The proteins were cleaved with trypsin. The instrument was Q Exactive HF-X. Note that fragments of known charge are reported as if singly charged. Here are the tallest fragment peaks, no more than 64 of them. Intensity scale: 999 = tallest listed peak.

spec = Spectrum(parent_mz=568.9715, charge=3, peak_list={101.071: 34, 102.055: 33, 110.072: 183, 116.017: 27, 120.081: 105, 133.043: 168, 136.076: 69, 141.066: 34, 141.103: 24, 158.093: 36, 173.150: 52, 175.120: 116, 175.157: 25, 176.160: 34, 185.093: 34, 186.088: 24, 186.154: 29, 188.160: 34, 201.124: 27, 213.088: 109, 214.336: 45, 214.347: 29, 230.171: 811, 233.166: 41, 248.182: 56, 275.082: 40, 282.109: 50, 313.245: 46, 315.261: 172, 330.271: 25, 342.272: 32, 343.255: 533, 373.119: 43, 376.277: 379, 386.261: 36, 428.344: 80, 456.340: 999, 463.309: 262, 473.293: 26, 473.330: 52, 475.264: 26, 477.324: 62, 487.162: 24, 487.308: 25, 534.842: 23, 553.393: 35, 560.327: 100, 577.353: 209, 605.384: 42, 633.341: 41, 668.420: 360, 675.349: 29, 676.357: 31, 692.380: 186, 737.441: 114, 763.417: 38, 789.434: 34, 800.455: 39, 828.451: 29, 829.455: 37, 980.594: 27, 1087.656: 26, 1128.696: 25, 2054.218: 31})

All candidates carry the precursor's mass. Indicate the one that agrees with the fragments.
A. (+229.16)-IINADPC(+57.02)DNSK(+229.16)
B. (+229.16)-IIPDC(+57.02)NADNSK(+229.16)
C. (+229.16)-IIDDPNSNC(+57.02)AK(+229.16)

Candidate B: (+229.16)-IIPDC(+57.02)NADNSK(+229.16).

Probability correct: 0.99
Peak assignments:
133.043: imm(C(cam))
158.093: internal NA-CO
185.093: internal PD-CO
186.088: internal NA
213.088: internal PD
230.171: tag ion
275.082: internal C(+57.02)N
315.261: a1
343.255: b1
373.119: internal PDC(+57.02)
376.277: y1
428.344: a2
456.340: b2
463.309: y2
487.162: internal PDC(+57.02)N
553.393: b3
560.327: y3-NH3
577.353: y3
668.420: b4
675.349: y4-NH3
692.380: y4
763.417: y5
800.455: a5
828.451: b5